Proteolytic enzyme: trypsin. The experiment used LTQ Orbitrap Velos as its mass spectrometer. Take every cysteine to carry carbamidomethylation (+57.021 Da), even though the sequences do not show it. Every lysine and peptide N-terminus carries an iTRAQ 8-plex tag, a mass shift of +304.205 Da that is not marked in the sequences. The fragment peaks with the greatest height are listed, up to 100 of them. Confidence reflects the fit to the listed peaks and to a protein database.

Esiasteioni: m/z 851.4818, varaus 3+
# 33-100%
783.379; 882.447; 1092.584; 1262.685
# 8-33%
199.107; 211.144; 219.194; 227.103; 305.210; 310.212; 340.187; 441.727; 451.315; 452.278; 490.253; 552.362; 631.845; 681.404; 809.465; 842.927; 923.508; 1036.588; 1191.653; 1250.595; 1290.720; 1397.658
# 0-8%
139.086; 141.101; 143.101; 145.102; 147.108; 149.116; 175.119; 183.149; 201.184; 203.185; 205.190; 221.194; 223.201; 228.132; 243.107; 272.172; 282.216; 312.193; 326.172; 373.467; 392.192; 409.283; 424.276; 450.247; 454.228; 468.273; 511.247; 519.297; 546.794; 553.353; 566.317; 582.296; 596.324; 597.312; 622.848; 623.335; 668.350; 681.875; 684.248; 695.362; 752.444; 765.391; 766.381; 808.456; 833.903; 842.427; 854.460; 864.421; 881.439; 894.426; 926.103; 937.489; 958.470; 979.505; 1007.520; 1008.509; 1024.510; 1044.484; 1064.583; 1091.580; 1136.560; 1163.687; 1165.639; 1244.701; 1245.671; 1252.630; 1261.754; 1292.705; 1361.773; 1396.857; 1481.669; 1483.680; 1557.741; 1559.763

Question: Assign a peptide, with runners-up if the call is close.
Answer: YEADVPLVVPEINGAETK
Reliability: high, 90%

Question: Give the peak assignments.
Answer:
ion	m/z
b(5)	882.447
y(9)	1262.685
b(7)	1092.584
b(4)	783.379
internal PE	227.103
b(8)	1191.653
b(9)	1290.720
y(9)²⁺	631.845
y(6)	923.508
y(5)	809.465
y(2)	552.362
y(1)	451.315
y(3)	681.404
internal PL	211.144
internal VPL	310.212
intact tag	305.210
y(7)	1036.588
internal PEI	340.187
internal PE-CO	199.107
y(4)	752.444
y(9)-NH3²⁺	623.335
internal PEIN	454.228
b(2)	597.312
internal PL-CO	183.149
b(1)	468.273
y(9)-H2O²⁺	622.848
y(9)-NH3	1245.671
b(6)	979.505
internal PEING	511.247
a(7)	1064.583
y(8)	1165.639
b(3)	668.350
internal VPE	326.172
internal NGA	243.107
internal IN	228.132

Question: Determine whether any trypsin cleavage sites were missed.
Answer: It has none.

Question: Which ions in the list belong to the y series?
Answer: y1, y2, y3, y4, y5, y6, y7, y8 and y9.

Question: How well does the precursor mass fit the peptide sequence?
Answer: +9.4 ppm, based on a calculated m/z of 851.4738.

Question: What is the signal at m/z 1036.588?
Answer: The ion observed at m/z 1036.588 is y(7). It represents the last 7 residues (INGAETK), charge 1+.